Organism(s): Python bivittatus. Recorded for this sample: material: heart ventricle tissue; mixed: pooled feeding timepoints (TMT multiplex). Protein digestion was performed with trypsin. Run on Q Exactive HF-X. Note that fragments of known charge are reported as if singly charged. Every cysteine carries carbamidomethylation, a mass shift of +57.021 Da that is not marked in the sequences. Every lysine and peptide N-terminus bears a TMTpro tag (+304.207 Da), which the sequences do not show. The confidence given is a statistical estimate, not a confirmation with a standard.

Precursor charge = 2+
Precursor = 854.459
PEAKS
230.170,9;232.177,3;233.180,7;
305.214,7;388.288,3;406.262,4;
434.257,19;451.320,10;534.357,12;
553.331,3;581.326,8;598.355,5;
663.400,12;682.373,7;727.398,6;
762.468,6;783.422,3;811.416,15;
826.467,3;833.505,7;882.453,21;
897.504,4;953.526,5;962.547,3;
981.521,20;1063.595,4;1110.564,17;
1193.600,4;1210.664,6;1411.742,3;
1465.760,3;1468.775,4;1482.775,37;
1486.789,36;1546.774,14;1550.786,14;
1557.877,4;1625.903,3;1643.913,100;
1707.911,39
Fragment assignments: y1 (451.320), y2 (598.355), y3 (727.398), y4 (826.467), y5 (897.504), b1 (434.257), b2 (581.326), b3 (682.373), b4 (811.416), b5 (882.453), b6 (981.521), b7 (1110.564), y2-CH4SO (534.357), y3-CH4SO (663.400), y4-CH4SO (762.468), y5-CH4SO (833.505), y6-CH4SO (962.547), y7-CH4SO (1063.595), y8-CH4SO (1210.664), b8-CH4SO (1193.600), a1 (406.262), a2 (553.331), a4 (783.422), a6 (953.526), parent (1707.911), intact tag (305.214)
Sequence: EFTEAVEM[Oxidation]K
Assignment confidence: 0.99
Modifications: oxidation on M8
Elemental formula: C63[13C]14H124N12[15N]4O24S
Calculated monoisotopic mass: 1706.9046 Da
Cleavages seen: 8 of 8
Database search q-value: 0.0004
Protein: Prohibitin (PHB, A0A9F2Q4K0)
Observed mass: 1706.903 Da
Residues the ladder does not order: none